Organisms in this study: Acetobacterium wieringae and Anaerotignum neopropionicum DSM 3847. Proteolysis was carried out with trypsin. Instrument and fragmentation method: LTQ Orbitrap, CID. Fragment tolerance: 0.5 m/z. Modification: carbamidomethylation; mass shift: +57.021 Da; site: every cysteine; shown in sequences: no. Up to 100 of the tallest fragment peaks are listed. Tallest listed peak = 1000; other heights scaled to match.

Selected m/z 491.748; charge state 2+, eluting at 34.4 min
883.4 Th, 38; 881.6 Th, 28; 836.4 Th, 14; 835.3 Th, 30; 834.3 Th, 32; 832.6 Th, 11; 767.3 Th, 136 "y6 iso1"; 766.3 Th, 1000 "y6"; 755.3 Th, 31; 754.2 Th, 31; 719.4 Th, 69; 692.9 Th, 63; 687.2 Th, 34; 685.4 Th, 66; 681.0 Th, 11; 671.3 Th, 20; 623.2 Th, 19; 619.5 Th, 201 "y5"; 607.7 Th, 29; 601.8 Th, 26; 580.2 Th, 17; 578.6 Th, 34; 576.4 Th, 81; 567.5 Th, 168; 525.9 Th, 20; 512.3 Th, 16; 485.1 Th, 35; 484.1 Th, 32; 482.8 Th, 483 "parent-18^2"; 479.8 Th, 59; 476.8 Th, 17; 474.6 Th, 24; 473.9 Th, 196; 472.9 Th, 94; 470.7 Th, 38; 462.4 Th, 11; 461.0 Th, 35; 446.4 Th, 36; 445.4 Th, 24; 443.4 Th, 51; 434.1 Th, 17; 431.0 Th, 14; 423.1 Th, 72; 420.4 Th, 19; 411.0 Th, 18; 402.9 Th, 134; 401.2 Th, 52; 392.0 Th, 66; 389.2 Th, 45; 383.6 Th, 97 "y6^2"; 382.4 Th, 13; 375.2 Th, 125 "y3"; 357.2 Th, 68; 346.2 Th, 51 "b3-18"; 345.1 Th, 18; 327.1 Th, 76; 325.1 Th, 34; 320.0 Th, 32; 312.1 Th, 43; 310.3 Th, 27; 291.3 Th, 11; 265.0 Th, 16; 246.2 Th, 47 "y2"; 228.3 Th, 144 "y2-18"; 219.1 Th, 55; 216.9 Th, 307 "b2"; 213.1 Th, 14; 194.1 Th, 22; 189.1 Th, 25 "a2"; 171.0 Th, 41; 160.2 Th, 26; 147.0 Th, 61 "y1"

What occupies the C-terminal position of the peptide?
The residue is lysine (K).

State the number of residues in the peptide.
8 residues.

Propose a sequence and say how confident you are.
{"TDFMLEVK": "high, 98%"}

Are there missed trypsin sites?
Count: 0.